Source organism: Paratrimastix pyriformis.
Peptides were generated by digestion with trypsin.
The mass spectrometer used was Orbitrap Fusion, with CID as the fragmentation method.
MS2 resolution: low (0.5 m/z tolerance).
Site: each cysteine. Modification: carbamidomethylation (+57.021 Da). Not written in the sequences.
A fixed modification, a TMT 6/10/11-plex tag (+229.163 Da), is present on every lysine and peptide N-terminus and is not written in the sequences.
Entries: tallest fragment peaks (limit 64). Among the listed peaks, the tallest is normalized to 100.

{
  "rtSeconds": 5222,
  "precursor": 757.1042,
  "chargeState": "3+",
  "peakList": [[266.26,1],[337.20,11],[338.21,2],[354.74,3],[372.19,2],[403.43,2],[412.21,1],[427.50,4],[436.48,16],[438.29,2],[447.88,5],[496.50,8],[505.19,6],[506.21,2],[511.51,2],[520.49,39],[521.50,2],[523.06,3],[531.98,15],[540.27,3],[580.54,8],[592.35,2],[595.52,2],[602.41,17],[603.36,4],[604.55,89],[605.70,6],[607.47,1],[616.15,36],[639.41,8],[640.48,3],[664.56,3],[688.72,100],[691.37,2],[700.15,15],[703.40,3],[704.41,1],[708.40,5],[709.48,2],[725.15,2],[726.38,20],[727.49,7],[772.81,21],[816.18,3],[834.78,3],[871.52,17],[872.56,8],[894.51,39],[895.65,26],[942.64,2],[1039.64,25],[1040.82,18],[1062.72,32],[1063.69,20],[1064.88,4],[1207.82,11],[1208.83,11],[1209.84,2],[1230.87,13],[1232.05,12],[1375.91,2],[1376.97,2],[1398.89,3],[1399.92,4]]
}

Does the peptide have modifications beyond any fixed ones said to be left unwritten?
No modification to report.

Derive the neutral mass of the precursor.
2268.291 Da, calculated as (m/z − 1.00728) × 3.

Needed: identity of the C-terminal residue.
Lysine (K).

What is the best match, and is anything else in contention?
AAPAVSPAPAPAPAPATPEK - 0.99

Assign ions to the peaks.
436.48 → y6++
505.19 → y2
506.21 → y2 13C
520.49 → y8++
523.06 → b10-H2O++
531.98 → b10++
540.27 → b4
580.54 → b11++
595.52 → y10-H2O++
602.41 → y3
603.36 → y3 13C
604.55 → y10++
616.15 → b12++
639.41 → b5
640.48 → b5 13C
664.56 → b13++
688.72 → y12++
700.15 → b14++
703.40 → y4
704.41 → y4 13C
708.40 → b6-H2O
709.48 → b6-H2O 13C
726.38 → b6
727.49 → b6 13C
772.81 → y14++
816.18 → y15++
834.78 → b17++
871.52 → y6
872.56 → y6 13C
894.51 → b8
895.65 → b8 13C
1039.64 → y8
1040.82 → y8 13C
1062.72 → b10
1063.69 → b10 13C
1207.82 → y10
1230.87 → b12
1232.05 → b12 13C
1375.91 → y12
1376.97 → y12 13C
1398.89 → b14